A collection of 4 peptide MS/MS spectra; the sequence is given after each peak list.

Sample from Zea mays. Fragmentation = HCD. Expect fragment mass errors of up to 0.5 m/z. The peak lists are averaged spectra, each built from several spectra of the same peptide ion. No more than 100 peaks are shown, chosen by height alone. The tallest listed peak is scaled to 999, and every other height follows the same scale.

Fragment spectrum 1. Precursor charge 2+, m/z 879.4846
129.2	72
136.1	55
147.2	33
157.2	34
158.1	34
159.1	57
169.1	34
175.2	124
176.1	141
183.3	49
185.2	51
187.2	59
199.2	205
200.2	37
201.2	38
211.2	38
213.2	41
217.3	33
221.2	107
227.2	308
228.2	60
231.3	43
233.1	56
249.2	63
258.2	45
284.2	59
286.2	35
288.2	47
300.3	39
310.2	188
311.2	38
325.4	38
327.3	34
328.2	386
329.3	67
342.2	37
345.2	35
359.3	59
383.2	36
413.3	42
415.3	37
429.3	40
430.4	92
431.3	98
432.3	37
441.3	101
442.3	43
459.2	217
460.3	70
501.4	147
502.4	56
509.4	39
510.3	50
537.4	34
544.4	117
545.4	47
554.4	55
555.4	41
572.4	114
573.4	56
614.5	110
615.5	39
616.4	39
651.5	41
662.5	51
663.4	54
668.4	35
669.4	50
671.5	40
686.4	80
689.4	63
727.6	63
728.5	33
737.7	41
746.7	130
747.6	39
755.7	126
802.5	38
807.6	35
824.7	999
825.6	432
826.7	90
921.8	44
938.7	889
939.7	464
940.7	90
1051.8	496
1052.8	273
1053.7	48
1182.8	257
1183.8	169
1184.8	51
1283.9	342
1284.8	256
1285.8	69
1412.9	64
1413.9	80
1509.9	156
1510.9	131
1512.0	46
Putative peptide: FTPETMINPLLAAAIR (99%)
Identified fragments: 824.7 [y8], 938.7 [y9], 1051.8 [y10], 939.7 [y9 isotope], 825.6 [y8 isotope], 328.2 [b3-H2O], 1283.9 [y12], 1052.8 [y10 isotope], 1182.8 [y11], 1284.8 [y12 isotope], 1183.8 [y11 isotope], 1509.9 [y14], 501.4 [y5], 1510.9 [y14 isotope], 746.7 [y14-H2O 2+], 755.7 [y14 2+], 175.2 [y1], 614.5 [y6], 221.2 [a2], 430.4 [y4], 1412.9 [y13], 249.2 [b2], 727.6 [y7], 689.4 [b6-H2O], 359.3 [y3], 502.4 [y5 isotope], 288.2 [y2], 231.3 [b2-H2O], 413.3 [y4-NH3], 615.5 [y6 isotope], 802.5 [b7-H2O], 807.6 [y8-NH3], 158.1 [y1-NH3], 157.2 [y1-H2O], 728.5 [y7 isotope]

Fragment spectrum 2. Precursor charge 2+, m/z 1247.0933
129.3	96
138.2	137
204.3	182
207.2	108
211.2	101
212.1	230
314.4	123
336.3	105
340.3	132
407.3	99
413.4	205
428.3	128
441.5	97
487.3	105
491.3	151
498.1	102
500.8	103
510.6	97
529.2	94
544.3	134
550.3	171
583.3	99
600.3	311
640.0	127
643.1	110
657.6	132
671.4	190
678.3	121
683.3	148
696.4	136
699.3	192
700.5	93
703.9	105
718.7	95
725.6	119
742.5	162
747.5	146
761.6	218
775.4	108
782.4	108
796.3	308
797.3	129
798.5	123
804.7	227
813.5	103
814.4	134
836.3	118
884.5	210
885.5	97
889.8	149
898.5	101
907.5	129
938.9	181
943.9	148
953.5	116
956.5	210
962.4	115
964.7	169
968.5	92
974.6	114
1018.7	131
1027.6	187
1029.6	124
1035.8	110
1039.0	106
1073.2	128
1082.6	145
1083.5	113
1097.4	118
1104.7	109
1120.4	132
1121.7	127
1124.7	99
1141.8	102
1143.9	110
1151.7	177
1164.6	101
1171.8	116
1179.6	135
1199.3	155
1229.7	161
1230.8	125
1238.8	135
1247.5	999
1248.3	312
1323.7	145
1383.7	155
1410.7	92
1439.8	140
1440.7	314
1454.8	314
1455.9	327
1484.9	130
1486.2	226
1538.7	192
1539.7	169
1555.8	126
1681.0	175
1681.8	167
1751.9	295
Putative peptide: IEEEVAAAAAVGSGGFAFHEHHEK (99%)
Identified fragments: 600.3 [b5], 796.3 [y15-H2O 2+ or b8-NH3], 1751.9 [y17], 884.5 [b9], 413.4 [y3], 1538.7 [y14], 671.4 [b6], 1681.0 [y16], 550.3 [y4], 1539.7 [y14 isotope], 1681.8 [y16 isotope], 742.5 [b7], 1439.8 [y13], 813.5 [b8], 885.5 [b9 isotope], 129.3 [y1-H2O]

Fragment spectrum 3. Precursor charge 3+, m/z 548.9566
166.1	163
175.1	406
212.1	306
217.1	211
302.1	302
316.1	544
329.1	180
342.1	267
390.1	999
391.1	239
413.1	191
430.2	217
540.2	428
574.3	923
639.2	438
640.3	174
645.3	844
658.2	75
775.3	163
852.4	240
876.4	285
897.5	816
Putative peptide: GATAEGAVITEALASAGR (90%)
Identified fragments: 390.1 [y4], 574.3 [y6], 645.3 [y7], 639.2 [b8-H2O], 540.2 [b7-H2O], 175.1 [y1], 212.1 [b3-H2O], 391.1 [y4 isotope], 430.2 [b5], 413.1 [b5-NH3], 329.1 [b8 2+], 640.3 [b8-H2O isotope]

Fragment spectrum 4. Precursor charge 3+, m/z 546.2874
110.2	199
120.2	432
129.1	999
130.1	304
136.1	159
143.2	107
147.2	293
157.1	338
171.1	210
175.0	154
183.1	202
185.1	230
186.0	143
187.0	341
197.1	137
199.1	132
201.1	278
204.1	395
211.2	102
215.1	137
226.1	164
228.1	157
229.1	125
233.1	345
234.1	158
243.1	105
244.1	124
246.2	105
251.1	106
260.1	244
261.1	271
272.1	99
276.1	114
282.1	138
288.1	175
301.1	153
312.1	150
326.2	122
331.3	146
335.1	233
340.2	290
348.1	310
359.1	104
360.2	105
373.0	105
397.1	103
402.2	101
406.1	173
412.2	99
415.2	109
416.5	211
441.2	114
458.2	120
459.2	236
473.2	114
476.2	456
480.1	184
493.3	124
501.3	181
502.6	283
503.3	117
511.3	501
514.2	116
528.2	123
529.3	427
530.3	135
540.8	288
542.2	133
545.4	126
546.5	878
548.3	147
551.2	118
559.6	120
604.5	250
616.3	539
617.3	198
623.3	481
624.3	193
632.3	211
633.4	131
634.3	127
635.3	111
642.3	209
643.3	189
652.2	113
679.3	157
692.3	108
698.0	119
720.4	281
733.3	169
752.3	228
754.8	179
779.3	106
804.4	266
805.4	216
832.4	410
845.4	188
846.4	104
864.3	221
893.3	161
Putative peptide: KNGEIHLNDPLAMGK (99%)
Identified fragments: 129.1 [y1-H2O], 616.3 [y6], 511.3 [b9 2+], 204.1 [y2], 147.2 [y1], 335.1 [y3], 110.2 [Imm-H], 617.3 [y6 isotope], 845.4 [y8], 406.1 [y4], 679.3 [b6], 548.3 [y10 2+], 215.1 [a2 or b4 2+], 542.2 [b5], 698.0 [y13 2+], 243.1 [b2], 846.4 [y8 isotope], 272.1 [a3 or b5 2+]